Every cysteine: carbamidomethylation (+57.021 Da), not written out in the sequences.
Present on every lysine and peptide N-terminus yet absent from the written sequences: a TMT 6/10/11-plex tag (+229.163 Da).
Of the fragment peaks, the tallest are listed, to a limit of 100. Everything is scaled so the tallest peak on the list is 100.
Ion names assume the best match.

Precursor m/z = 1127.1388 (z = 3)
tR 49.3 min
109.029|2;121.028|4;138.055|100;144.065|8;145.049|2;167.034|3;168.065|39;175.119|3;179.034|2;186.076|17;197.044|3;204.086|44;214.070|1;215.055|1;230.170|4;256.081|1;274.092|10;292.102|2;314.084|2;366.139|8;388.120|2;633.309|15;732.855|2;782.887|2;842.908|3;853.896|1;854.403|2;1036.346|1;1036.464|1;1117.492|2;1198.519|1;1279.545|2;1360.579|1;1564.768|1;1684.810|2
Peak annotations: -
Rank 1: unidentified
Measured neutral mass: 3378.395 Da

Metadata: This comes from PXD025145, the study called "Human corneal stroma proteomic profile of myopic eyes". Organism: Homo sapiens. Cross-sectional case-control study comparing the corneal stroma proteome of eyes with low versus high myopia, using lenticules removed during small incision lenticule extraction surgery. Nine eyes per group were pooled into three mixtures per group, labelled with TMT and analysed together in one multiplex split into fractions; key proteins were validated by PRM. Protease: trypsin. Spectra were acquired by HCD fragmentation; the instrument was Q Exactive.